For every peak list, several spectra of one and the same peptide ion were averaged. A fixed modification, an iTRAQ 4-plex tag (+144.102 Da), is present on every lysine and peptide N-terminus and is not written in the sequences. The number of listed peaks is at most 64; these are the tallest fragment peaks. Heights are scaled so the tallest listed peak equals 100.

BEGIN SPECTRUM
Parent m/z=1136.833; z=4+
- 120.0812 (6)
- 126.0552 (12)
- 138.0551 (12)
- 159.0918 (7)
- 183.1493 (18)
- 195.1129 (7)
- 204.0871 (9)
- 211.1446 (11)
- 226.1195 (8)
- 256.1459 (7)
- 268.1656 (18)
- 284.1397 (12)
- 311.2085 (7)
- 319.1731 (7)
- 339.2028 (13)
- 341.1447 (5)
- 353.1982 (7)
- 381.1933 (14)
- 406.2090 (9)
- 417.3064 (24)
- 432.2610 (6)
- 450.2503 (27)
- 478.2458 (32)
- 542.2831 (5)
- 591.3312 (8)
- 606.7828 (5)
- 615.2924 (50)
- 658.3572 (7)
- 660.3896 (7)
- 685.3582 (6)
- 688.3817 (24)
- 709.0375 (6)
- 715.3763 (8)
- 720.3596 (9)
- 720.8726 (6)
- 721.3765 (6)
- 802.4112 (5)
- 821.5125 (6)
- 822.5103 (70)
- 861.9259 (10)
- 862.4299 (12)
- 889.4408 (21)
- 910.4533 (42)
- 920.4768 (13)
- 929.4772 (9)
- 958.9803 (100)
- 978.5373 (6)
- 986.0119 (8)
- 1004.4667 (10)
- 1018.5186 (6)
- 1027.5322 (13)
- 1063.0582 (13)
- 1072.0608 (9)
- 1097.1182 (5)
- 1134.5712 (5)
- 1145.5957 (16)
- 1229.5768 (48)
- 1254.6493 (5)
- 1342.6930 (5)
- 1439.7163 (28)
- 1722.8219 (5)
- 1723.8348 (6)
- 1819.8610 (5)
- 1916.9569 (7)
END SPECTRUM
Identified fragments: 319.1731 -> y3, 432.2610 -> y4, 658.3572 -> y6, 715.3763 -> y7, 802.4112 -> y8, 889.4408 -> y9, 1004.4667 -> y10, 1229.5768 -> y12, 615.2924 -> y12^2, 1439.7163 -> y14, 720.3596 -> y14^2, 1722.8219 -> y16, 861.9259 -> y16^2, 910.4533 -> y17^2, 1916.9569 -> y18, 958.9803 -> y18^2, 417.3064 -> b1, 920.4768 -> b6, 685.3582 -> b11^2, 720.8726 -> b12^2, 929.4772 -> b16^2, 986.0119 -> b17^2, 1072.0608 -> b19^2, 1145.5957 -> b20^2, 606.7828 -> y12-NH3^2, 822.5103 -> b6-H3PO4, 1254.6493 -> b10-H2O, 1027.5322 -> b18-H2O^2, 1063.0582 -> b19-H2O^2, 183.1493 -> internal-PL-CO, 195.1129 -> internal-PP, 211.1446 -> internal-PL, 226.1195 -> internal-PQ, 256.1459 -> internal-PW-CO, 268.1656 -> internal-PLG, 284.1397 -> internal-PW, 339.2028 -> internal-IPQ, 341.1447 -> internal-PQD, 381.1933 -> internal-PPW, 478.2458 -> internal-PPPW, 591.3312 -> internal-PPWPI, 688.3817 -> internal-PPPWPI, 120.0812 -> immonium F, 159.0918 -> immonium W, 721.3765 -> b12^2 iso1, 862.4299 -> y16^2 iso1, 1723.8348 -> y16 iso1
Candidate sequences:
1. KPPGAT(+79.97)PPGTPATTSQLTAFPLGAPPPWPIPQDSSGPELGSR (95%)
Modifications: phosphorylation on T6; Chemical formula: C197[13C]6H316N51[15N]2O63P; Theoretical neutral mass: 4543.3032 Da; Matched intensity: 85%; Bonds covered: 20 of 41; Protein: Golgi reassembly-stacking protein 1 (Gorasp1, Q91X51); Location: 211-252; Residues the ladder does not order: P2-T6, P7-P11, T13-Q16, T18-A19, P21-A24, P27-W28, P29-I30, P31-Q32, P37-E38, G40-R42

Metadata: Organism: Mus musculus. Peptide fragmentation: HCD.